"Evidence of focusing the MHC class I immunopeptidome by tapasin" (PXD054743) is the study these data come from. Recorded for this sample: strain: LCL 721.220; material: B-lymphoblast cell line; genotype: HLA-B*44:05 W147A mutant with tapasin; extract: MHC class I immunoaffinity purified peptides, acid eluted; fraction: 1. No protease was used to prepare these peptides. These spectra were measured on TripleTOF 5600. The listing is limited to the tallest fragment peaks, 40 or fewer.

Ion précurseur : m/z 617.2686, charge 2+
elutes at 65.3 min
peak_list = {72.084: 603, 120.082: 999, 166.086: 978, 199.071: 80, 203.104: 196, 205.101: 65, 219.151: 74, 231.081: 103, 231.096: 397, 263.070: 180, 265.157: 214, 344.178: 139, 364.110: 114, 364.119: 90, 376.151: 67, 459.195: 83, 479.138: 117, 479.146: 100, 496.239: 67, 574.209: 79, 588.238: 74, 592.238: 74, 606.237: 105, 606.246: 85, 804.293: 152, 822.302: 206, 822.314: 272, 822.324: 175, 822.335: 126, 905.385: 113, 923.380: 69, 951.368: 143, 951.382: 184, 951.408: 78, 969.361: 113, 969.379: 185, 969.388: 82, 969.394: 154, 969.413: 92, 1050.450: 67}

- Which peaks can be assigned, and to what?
  Imm-F at 120.08 | y1 at 166.09 | a2 at 203.10 | b2 at 231.10 | DM(+15.99) internal at 263.07 | y2 at 265.16 | b3 at 344.18 | DM(+15.99)T internal at 364.12 | LDM(+15.99) internal at 376.15 | DM(+15.99)TD internal at 479.15 | b5-18 at 588.24 | b5 at 606.25 | b7-18 at 804.29 | b7 at 822.31 | b8-64 at 905.39 | b8-18 at 951.38 | b8 at 969.39 | b9-18 at 1050.45

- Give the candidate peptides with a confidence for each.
  1) TELDM(+15.99)TDFVF | 0.99